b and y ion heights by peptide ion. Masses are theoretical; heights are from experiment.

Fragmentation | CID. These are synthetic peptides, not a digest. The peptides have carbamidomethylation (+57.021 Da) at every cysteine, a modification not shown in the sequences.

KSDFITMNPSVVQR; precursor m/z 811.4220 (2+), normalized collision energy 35
303.178 2 y2
331.161 7 b3
402.246 10 y3
478.230 3 b4
501.314 3 y4
588.346 4 y5
591.314 17 b5
660.337 1 b12^2
685.399 81 y6
692.361 8 b6
747.375 4 y13^2
799.442 28 y7
823.402 8 b7
930.483 35 y8
937.445 17 b8
1031.530 100 y9
1034.498 1 b9
1121.530 1 b10
1144.614 25 y10
1220.598 6 b11
1291.683 20 y11
1319.666 4 b12
1406.710 8 y12
1447.725 3 b13
1493.742 12 y13

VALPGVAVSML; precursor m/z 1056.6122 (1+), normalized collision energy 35
438.271 3 b5
537.340 11 b6
608.377 18 b7
707.445 44 b8
773.423 100 y8
794.477 18 b9
886.507 34 y9
925.518 90 b10

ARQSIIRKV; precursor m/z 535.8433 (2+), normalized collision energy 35
228.146 5 b2
246.181 4 y2
258.187 1 y4^2
356.204 2 b3
402.282 3 y3
413.256 27 b7^2
422.274 20 y7^2
443.236 2 b4
477.304 100 b8^2
500.325 2 y8^2
515.366 5 y4
556.320 3 b5
628.450 3 y5
669.404 8 b6
715.482 7 y6
825.505 3 b7
843.541 12 y7

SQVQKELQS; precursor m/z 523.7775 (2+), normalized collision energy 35
216.098 38 b2
234.108 11 y2
315.166 16 b3
347.193 3 y3
407.227 12 b7^2
416.232 12 y7^2
443.225 11 b4
471.256 100 b8^2
476.235 3 y4
480.261 2 y8^2
571.320 7 b5
604.330 11 y5
700.362 9 b6
732.389 20 y6
813.446 46 b7
831.457 35 y7
941.505 2 b8

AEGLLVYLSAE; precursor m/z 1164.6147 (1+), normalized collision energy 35
484.277 7 b5
582.277 17 y5
583.345 23 b6
681.345 7 y6
746.408 60 b7
794.429 6 y7
859.492 100 b8
907.513 4 y8
946.524 58 b9
964.535 8 y9
1017.562 89 b10

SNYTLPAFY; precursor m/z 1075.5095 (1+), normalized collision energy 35
329.150 6 y2
497.239 100 y4
579.277 8 b5
610.324 7 y5
711.371 3 y6
747.367 4 b7
874.435 3 y7
894.436 39 b8